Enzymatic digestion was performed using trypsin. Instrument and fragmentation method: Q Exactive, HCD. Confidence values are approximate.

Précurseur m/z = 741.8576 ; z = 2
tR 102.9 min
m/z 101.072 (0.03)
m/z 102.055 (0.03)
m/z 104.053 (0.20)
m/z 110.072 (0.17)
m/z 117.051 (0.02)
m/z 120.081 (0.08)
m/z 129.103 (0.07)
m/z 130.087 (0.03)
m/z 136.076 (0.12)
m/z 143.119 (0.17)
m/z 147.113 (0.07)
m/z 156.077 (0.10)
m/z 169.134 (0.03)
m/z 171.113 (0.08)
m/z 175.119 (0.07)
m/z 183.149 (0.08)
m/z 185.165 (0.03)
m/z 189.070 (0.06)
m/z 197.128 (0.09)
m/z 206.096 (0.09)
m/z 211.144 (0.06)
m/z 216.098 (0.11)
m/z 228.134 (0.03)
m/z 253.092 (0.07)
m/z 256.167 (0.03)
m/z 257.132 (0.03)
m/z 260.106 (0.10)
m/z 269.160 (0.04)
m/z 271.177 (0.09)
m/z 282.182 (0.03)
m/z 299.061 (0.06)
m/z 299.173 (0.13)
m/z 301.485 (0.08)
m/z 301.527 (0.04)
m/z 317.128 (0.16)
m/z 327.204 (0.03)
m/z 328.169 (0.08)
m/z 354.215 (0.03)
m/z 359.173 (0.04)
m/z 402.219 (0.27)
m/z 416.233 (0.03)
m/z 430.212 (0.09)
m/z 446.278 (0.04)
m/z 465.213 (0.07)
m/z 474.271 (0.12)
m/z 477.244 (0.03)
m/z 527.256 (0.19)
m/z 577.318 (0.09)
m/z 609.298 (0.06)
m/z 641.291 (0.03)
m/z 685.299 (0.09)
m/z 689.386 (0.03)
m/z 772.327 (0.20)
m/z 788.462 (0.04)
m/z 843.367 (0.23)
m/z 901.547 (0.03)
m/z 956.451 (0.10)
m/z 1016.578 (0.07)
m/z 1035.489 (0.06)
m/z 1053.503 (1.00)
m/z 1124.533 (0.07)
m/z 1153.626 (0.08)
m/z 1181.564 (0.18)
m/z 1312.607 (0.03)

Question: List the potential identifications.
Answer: GIMGAPLASGYC(cam)ASK - 99%

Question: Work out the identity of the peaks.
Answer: 104.05 imm. M, 129.10 y1-18, 130.09 y1-17, 136.08 imm. Y, 143.12 a2, 147.11 y1, 171.11 b2, 183.15 int. PL-28, 189.07 int. MG, 211.14 int. PL, 216.10 int. ASG, 260.11 int. MGA, 282.18 int. APL, 359.17 b4, 402.22 a5, 430.21 b5, 465.21 y4, 685.30 y6, 772.33 y7, 843.37 y8, 956.45 y9, 1035.49 y10-18, 1053.50 y10, 1124.53 y11, 1181.56 y12, 1312.61 y13

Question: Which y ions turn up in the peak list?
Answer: y1, y4, y6, y7, y8, y9, y10, y11, y12 and y13.

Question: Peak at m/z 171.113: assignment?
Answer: That peak, m/z 171.113, is b2: the first 2 residues (GI), charge 1+.